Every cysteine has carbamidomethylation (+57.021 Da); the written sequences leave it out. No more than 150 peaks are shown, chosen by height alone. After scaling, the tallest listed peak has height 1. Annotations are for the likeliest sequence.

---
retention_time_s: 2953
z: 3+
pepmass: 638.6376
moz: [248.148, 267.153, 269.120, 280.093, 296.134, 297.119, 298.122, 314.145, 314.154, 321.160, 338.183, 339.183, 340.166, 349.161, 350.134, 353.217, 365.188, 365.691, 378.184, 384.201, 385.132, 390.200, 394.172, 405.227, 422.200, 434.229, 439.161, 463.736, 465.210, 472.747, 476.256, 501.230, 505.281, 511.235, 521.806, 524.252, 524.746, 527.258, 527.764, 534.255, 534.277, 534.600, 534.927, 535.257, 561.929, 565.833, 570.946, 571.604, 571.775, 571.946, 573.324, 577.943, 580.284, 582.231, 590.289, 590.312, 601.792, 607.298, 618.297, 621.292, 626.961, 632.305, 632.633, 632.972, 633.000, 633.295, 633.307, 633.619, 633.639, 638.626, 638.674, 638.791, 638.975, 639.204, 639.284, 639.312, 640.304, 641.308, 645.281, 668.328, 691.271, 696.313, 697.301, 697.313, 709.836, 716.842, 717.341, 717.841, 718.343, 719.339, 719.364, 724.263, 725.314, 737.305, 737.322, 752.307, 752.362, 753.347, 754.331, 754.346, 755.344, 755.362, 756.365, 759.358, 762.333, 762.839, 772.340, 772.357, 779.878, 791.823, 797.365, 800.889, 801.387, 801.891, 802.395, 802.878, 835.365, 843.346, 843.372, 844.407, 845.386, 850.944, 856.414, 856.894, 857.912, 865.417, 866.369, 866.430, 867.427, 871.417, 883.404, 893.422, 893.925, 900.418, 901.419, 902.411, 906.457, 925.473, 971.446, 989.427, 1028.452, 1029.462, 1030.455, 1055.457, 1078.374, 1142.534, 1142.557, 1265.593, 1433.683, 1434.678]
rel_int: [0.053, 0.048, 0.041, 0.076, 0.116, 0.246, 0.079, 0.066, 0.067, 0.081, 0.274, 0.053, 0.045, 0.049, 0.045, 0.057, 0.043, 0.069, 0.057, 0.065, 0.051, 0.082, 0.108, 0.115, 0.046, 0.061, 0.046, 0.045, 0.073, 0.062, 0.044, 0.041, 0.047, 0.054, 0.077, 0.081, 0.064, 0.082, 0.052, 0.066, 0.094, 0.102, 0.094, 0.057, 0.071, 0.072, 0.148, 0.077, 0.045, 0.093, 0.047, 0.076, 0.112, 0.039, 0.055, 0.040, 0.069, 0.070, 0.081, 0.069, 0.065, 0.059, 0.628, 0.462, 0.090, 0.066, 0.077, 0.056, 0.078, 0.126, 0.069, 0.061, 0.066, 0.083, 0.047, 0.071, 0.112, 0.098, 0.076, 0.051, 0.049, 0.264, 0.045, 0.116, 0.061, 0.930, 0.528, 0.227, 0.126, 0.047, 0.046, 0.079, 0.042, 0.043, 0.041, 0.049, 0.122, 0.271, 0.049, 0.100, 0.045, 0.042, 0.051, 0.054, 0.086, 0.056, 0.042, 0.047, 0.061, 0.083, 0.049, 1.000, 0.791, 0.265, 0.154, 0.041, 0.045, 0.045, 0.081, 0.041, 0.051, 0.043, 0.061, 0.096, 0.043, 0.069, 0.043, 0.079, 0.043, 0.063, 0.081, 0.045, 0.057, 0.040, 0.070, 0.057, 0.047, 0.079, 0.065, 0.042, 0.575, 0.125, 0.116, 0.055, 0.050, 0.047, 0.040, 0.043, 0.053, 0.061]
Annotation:
- 296.134: b3-H2O
- 297.119: b3-NH3
- 298.122: b3-NH3 isotope
- 314.145: b3
- 321.160: y2-NH3
- 338.183: y2
- 339.183: y2 isotope
- 378.184: b8-H2O 2+
- 394.172: b4-NH3
- 405.227: int(PGHI)
- 422.200: y6 2+
- 463.736: b10-NH3 2+
- 465.210: b5-NH3
- 527.258: b12-H2O 2+
- 527.764: b12-H2O 2+ isotope
- 618.297: b7-H2O
- 632.633: parent-H2O 3+
- 632.972: parent-H2O 3+ isotope
- 633.307: parent-H2O 3+ 2nd isotope
- 633.639: parent-H2O 3+ 3rd isotope
- 668.328: y12 2+
- 696.313: y5
- 697.313: y5 isotope
- 716.842: y13 2+
- 717.341: y13 2+ isotope
- 717.841: y13 2+ 2nd isotope
- 718.343: y13 2+ 3rd isotope
- 752.362: y14 2+
- 755.362: b8-H2O
- 779.878: b16-H2O 2+
- 800.889: y15 2+
- 801.387: y15 2+ isotope
- 801.891: y15 2+ 2nd isotope
- 802.395: y15 2+ 3rd isotope
- 843.372: y6
- 856.414: y16-NH3 2+
- 893.422: y17 2+
- 893.925: y17 2+ isotope
- 900.418: y7
- 925.473: b10-H2O
- 971.446: y8
- 1028.452: y9
- 1029.462: y9 isotope
Likeliest peptide: QGQPAPGHIGAGFWGDYR
Confidence: secure
Lower-ranked matches: none
Modifications: none | Formula: C87H120N26O24 | Calculated mass: 1912.8969 Da | Error: -3.1 ppm | Bond coverage: 11 of 17 | Measured neutral mass: 1912.891 Da | Order taken from the database: G2-Q3, G7-I9, W14-D16, Y17-R18

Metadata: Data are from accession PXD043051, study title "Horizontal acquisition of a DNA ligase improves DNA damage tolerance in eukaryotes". Sample origin: Adineta vaga. The sample: material: whole animal soluble protein extract. Protease used: trypsin. Measurements were performed with timsTOF Pro as the instrument.